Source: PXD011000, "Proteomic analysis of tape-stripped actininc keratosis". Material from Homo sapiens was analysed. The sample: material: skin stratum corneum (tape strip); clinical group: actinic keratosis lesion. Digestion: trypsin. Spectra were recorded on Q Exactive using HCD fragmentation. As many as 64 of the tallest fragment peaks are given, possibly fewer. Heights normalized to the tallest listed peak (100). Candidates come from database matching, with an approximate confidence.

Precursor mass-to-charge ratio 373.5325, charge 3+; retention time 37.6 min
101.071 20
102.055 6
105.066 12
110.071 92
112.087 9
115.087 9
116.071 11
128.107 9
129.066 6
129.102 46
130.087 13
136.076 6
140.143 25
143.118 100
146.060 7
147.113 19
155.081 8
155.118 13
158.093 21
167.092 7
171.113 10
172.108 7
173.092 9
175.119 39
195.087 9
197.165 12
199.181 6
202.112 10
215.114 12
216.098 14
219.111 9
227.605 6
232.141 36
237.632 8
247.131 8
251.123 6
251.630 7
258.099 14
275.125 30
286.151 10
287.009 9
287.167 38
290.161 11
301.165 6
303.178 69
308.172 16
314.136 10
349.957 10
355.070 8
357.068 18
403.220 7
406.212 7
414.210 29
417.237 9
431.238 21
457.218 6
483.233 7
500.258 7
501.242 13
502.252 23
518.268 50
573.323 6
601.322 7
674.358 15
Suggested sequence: GLHHGVSQAGR
Probability: 99%
Modified residues: none
Elemental formula: C46H75N19O14
Calculated monoisotopic mass: 1117.5741 Da
Precursor mass error: +1.4 ppm
Share of listed intensity explained: 65%
Cleavages seen: 9 of 10
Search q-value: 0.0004
Protein: Suprabasin (SBSN, Q6UWP8)
Location: 407-417
Neutral mass: 1117.576 Da
Peptide ends: one end was not made by the enzyme
Order not fixed by the main ion series: G1-L2
Annotation: [(175.119, "y(1) +R"), (232.141, "y(2) +G"), (303.178, "y(3) +A"), (431.238, "y(4) +Q"), (518.268, "y(5) +S"), (674.358, "y(7) +GV"), (406.212, "y(8)++ +H"), (171.113, "b(2) +GL"), (308.172, "b(3) +H"), (502.252, "b(5) +HG"), (251.630, "b(5)++"), (601.322, "b(6) +V"), (301.165, "b(6)++"), (158.093, "y(1)-NH3"), (215.114, "y(2)-NH3"), (286.151, "y(3)-NH3"), (414.210, "y(4)-NH3"), (500.258, "y(5)-H2O"), (501.242, "y(5)-NH3"), (251.123, "y(5)-NH3++"), (290.161, "b(3)-H2O"), (143.118, "a(2)"), (573.323, "a(6)"), (129.066, "internal AG"), (167.092, "internal HG-CO"), (195.087, "internal HG"), (216.098, "internal SQ"), (247.131, "internal HH-CO"), (275.125, "internal HH"), (101.071, "immonium Q"), (110.071, "immonium H"), (112.087, "immonium R-NH3")]